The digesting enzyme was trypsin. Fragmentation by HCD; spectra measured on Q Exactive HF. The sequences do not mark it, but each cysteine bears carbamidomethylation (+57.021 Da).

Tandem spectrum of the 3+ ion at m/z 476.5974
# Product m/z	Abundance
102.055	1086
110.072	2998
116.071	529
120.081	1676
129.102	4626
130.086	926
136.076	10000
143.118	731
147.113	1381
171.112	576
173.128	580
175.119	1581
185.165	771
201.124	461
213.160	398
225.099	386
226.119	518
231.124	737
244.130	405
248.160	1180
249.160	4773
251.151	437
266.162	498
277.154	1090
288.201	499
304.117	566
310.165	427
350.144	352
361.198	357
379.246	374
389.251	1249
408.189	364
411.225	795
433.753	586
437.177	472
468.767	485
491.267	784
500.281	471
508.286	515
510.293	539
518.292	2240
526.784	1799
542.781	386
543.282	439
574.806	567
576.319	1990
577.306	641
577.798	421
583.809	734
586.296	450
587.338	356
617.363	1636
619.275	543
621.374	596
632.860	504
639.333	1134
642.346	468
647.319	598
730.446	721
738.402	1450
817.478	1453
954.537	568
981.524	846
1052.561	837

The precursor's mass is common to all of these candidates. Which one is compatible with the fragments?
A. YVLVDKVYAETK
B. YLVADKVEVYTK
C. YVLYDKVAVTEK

B
Looking at matched b and y ions, we get 6 for A, 14 for B and 4 for C.

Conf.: very high, 99%
Fragment annotation:
102.055  immonium E
116.071  y2-NH3 2+
129.102  y1-H2O
130.086  y1-NH3
136.076  immonium Y
143.118  internal VA-CO
147.113  y1
171.112  internal VA
185.165  internal LV-CO
213.160  internal LV
244.130  internal DK
248.160  y2
249.160  a2
277.154  b2
411.225  y3
433.753  y7 2+
491.267  y8 2+
500.281  b9-H2O 2+
510.293  y4
526.784  y9 2+
576.319  y10 2+
632.860  y11 2+
639.333  y5
738.402  y6
981.524  y8
1052.561  y9